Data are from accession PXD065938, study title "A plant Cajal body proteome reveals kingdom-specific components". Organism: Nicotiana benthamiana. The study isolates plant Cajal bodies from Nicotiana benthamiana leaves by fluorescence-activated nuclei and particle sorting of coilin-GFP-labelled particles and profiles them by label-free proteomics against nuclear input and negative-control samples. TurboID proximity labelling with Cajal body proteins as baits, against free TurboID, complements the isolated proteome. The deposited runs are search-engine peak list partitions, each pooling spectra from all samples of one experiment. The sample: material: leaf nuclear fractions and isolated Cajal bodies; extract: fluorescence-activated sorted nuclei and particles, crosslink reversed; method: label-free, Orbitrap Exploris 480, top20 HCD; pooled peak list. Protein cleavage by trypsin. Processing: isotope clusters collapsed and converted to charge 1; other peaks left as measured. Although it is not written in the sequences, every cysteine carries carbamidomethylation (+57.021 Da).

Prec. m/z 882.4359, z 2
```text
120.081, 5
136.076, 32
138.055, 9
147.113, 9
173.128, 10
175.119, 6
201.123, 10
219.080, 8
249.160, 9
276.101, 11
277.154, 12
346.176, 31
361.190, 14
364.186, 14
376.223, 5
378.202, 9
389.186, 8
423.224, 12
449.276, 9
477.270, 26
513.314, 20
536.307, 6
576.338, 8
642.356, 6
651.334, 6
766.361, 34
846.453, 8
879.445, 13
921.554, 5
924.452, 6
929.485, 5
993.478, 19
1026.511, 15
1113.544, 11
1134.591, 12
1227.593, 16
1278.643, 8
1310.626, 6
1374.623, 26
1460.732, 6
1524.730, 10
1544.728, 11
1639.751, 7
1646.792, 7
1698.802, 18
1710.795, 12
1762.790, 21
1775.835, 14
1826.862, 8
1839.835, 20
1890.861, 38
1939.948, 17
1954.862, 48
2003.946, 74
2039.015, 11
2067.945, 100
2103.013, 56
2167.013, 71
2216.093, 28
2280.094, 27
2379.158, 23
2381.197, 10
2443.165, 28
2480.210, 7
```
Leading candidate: ELGGESGPIM(+15.99)AVEM(+15.99)ALK
Reliability: highly likely
Modified residues: oxidation on M10 and oxidation on M14
Monoisotopic mass: 1762.8481 Da
Precursor mass error: +5.2 ppm
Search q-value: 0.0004
Residues whose order the peaks leave open: E1-E5, S6-G7, P8-I9, M10-L16
Assigned peaks: y1 (147.113), y8 (924.452), y10 (1134.591), y12 (1278.643)